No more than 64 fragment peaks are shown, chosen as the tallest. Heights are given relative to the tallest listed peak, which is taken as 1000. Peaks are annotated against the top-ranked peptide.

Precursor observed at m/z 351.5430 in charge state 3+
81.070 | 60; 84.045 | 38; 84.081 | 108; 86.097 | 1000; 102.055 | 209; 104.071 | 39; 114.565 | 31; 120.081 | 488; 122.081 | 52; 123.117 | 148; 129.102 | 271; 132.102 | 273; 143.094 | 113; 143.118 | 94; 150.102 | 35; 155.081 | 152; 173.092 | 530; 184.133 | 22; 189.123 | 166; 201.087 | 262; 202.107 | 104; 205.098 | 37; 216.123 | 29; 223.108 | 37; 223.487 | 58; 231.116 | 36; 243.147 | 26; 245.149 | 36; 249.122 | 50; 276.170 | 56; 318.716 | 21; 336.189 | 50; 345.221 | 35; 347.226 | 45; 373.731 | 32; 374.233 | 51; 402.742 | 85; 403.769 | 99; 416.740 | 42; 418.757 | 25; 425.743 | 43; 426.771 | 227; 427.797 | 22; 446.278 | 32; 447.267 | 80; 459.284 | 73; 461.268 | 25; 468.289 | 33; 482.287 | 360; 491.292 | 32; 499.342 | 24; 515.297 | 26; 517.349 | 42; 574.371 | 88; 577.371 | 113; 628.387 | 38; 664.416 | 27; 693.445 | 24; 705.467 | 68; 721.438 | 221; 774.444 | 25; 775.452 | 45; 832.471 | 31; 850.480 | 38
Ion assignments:
mz,ion
86.097,Imm-L/I
173.092,a2
120.081,Imm-F
482.287,y8-H2O++
132.102,y1
201.087,b2
426.771,y7++
102.055,Imm-E
189.123,y2
577.371,y5
84.081,Imm-K-NH3
705.467,y6
276.170,int FK
336.189,y3
517.349,int FKKI
84.045,Imm-E-H2O
205.098,int FG
446.278,int KIFG
491.292,y8++
461.268,b8++
Leading candidate: AEFKKIFGL, firm
PTMs: none
Elemental formula: C52H81N11O12
Calculated mass: 1051.6066 Da
Precursor mass error: +0.5 ppm
Explained intensity: 61%
Backbone bonds with an ion: 7 of 8
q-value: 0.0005
Protein: Ligand-dependent nuclear receptor-interacting factor 1 (LRIF1, Q5T3J3)
Location: 568-576
Species: Homo sapiens
Precursor neutral mass: 1051.607 Da
Order not shown by the fragments: K5-I6

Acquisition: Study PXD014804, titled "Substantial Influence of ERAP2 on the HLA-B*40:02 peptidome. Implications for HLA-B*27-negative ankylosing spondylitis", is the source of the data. The sample under study is from Homo sapiens. Sample details: strain: HMy2.C1R transfected with HLA-B*40:02; material: B lymphoblastoid cells; extract: HLA class I-bound peptides (W6/32 immunoaffinity, acid elution). Protease: none. Instrument used: Q Exactive. Fragmentation used: HCD.